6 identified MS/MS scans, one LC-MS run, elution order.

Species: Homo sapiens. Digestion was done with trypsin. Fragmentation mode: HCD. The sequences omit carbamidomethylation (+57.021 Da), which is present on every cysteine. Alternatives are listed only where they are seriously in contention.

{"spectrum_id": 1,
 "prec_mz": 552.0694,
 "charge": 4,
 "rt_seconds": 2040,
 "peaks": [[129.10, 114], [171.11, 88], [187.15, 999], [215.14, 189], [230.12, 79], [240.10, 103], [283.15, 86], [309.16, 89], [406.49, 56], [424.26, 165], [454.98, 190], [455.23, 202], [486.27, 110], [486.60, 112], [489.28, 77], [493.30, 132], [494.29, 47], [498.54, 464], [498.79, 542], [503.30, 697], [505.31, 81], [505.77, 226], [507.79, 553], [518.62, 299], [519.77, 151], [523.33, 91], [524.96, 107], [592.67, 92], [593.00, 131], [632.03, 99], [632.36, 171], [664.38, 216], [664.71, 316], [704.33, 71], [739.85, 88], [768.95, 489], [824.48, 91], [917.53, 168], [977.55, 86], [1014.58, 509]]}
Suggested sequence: TIPTQQPPTKVPPERPPPPK
Confidence: 90%
Alternative assignments: none in contention
Theoretical neutral mass: 2204.2317 Da; Precursor mass error: +7.6 ppm; Cleavages seen: 6 of 19; Neutral mass: 2204.248 Da
Annotation:
m/z 129.10: y1-H2O
m/z 171.11: y3^2
m/z 187.15: a2
m/z 215.14: b2
m/z 230.12: int TQ
m/z 424.26: int PPTK
m/z 455.23: int PTQQ
m/z 498.54: y18^4
m/z 498.79: y9-H2O^2
m/z 507.79: y9^2
m/z 523.33: int PPTKV
m/z 632.03: y17^3
m/z 632.36: y17^3 13C
m/z 664.38: y18^3
m/z 664.71: y18^3 13C
m/z 768.95: y14^2
m/z 824.48: y15-NH3^2
m/z 917.53: y8
m/z 1014.58: y9

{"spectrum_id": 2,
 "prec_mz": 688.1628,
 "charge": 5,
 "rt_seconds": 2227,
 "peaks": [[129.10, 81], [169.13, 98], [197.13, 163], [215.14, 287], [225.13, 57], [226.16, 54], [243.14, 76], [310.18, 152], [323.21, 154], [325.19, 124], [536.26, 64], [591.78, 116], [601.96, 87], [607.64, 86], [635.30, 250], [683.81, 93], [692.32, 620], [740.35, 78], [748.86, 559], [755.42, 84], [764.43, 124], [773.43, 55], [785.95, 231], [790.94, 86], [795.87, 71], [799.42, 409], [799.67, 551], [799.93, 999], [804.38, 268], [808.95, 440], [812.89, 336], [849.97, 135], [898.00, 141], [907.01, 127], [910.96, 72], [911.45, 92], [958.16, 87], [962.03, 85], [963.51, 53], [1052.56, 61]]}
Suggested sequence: ELPPKPLSRPQQSSAPVQLNSGSQSNRNEYK
Confidence: 90%
Alternative assignments: none in contention
Theoretical neutral mass: 3435.7495 Da; Precursor mass error: +8.2 ppm; Cleavages seen: 10 of 30; Neutral mass: 3435.778 Da
Annotation:
m/z 129.10: y1-H2O
m/z 169.13: int PV-CO
m/z 197.13: int PV
m/z 215.14: a2
m/z 225.13: b2-H2O
m/z 226.16: int PK
m/z 243.14: b2
m/z 310.18: y2
m/z 323.21: int PPK
m/z 325.19: int PVQ
m/z 591.78: y10^2
m/z 607.64: y16^3
m/z 635.30: y11^2
m/z 683.81: y12-NH3^2
m/z 692.32: y12^2
m/z 740.35: y13-NH3^2
m/z 748.86: y13^2
m/z 764.43: b14-H2O^2
m/z 773.43: b14^2
m/z 804.38: y14-NH3^2
m/z 808.95: b15^2
m/z 812.89: y14^2
m/z 898.00: b17-H2O^2
m/z 907.01: b17^2
m/z 910.96: y16^2
m/z 911.45: y16^2 13C
m/z 958.16: y26^3
m/z 962.03: b18-H2O^2

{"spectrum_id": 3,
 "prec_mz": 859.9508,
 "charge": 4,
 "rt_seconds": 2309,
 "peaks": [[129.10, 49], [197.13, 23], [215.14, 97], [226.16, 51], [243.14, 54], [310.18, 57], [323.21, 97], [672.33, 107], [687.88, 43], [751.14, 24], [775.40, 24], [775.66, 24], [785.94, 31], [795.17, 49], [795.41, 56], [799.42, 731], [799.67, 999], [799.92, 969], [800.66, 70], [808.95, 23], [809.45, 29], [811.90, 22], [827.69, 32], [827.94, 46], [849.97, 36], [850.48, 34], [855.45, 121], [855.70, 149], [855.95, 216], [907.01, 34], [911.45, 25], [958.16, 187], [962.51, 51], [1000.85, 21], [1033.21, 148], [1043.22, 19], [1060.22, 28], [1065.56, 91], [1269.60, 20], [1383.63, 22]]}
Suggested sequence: ELPPKPLSRPQQSSAPVQLNSGSQSNRNEYK
Confidence: 90%
Alternative assignments: none in contention
Theoretical neutral mass: 3435.7495 Da; Precursor mass error: +7.2 ppm; Cleavages seen: 10 of 30; Neutral mass: 3435.774 Da
Annotation:
m/z 129.10: y1-H2O
m/z 215.14: a2
m/z 243.14: b2
m/z 310.18: y2
m/z 323.21: int PPK
m/z 799.42: y29^4
m/z 799.67: y29^4 13C
m/z 799.92: y29^4 13C2
m/z 808.95: b15^2
m/z 809.45: b15^2 13C
m/z 827.69: y30^4
m/z 827.94: y30^4 13C
m/z 855.45: p-H2O^4
m/z 855.70: p-NH3^4
m/z 855.95: p-NH3^4 13C
m/z 907.01: b17^2
m/z 958.16: y26^3
m/z 1000.85: y27^3
m/z 1033.21: y28^3
m/z 1043.22: b29^3
m/z 1065.56: y29^3
m/z 1269.60: y11
m/z 1383.63: y12

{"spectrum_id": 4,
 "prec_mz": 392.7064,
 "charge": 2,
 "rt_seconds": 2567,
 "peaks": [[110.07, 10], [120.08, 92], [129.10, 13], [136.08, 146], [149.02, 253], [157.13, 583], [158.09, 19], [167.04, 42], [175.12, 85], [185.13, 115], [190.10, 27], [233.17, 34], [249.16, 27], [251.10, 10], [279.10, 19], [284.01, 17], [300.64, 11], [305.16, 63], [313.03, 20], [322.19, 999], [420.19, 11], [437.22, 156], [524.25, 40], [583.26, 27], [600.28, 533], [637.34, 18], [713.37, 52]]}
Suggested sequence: ALYDFR
Confidence: 99%
Alternative assignments: none in contention
Theoretical neutral mass: 783.3915 Da; Precursor mass error: +8.5 ppm; Cleavages seen: 5 of 5; Neutral mass: 783.398 Da
Annotation:
m/z 120.08: immonium F
m/z 136.08: immonium Y
m/z 157.13: a2
m/z 158.09: y1-NH3
m/z 175.12: y1
m/z 185.13: b2
m/z 251.10: int YD-CO
m/z 279.10: int YD
m/z 300.64: y4^2
m/z 305.16: y2-NH3
m/z 322.19: y2
m/z 420.19: y3-NH3
m/z 437.22: y3
m/z 583.26: y4-NH3
m/z 600.28: y4
m/z 713.37: y5

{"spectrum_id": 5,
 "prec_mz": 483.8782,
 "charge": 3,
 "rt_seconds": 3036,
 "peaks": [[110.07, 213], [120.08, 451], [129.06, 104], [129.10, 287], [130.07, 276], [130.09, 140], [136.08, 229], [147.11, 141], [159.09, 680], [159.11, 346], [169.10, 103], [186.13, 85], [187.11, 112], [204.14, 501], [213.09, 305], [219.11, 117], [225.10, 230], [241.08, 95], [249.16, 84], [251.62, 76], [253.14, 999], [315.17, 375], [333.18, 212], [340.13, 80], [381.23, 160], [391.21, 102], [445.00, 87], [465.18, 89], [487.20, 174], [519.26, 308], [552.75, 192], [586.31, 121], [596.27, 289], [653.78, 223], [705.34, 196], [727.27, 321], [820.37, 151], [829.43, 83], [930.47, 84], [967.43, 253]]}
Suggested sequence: (+42.01)-TDSHFDWWEGK
Confidence: 99%
Alternative assignments: none in contention
Theoretical neutral mass: 1448.5997 Da; Precursor mass error: +9.0 ppm; Cleavages seen: 10 of 10; Neutral mass: 1448.613 Da
Annotation:
m/z 110.07: immonium H
m/z 120.08: immonium F
m/z 129.10: y1-H2O
m/z 130.09: y1-NH3
m/z 147.11: y1
m/z 159.09: immonium W
m/z 186.13: y2-H2O
m/z 187.11: y2-NH3
m/z 204.14: y2
m/z 225.10: int SH
m/z 241.08: b2-H2O
m/z 251.62: y4-NH3^2
m/z 315.17: y3-H2O
m/z 333.18: y3
m/z 340.13: int DSH
m/z 465.18: b4-H2O
m/z 487.20: int DSHF
m/z 519.26: y4
m/z 552.75: y8^2
m/z 596.27: y9^2
m/z 653.78: y10^2
m/z 705.34: y5
m/z 727.27: b6-H2O
m/z 820.37: y6
m/z 967.43: y7

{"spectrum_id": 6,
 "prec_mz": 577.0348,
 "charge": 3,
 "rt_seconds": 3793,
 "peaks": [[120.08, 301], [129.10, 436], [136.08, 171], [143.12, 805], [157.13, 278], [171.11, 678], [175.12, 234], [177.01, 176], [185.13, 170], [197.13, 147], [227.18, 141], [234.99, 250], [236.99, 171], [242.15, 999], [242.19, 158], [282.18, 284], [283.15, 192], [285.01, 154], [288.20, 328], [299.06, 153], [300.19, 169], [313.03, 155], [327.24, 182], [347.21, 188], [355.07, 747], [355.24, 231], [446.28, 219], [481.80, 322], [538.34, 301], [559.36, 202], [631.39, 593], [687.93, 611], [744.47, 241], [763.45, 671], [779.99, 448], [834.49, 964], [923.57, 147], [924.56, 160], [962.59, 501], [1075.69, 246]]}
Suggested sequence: GLAILSVIKAGFLVTAR
Confidence: 99%
Alternative assignments: none in contention
Theoretical neutral mass: 1728.0662 Da; Precursor mass error: +9.5 ppm; Cleavages seen: 12 of 16; Neutral mass: 1728.083 Da
Annotation:
m/z 120.08: immonium F
m/z 143.12: a2
m/z 157.13: int LA-CO
m/z 171.11: b2
m/z 175.12: y1
m/z 185.13: int LA
m/z 227.18: int IL
m/z 242.15: b3
m/z 242.19: int IK
m/z 282.18: int LSV-H2O
m/z 300.19: int LSV
m/z 327.24: a4
m/z 347.21: y3
m/z 355.24: b4
m/z 446.28: y4
m/z 481.80: y9^2
m/z 538.34: y10^2
m/z 559.36: y5
m/z 631.39: y12^2
m/z 687.93: y13^2
m/z 744.47: y14^2
m/z 763.45: y7
m/z 779.99: y15^2
m/z 834.49: y8
m/z 962.59: y9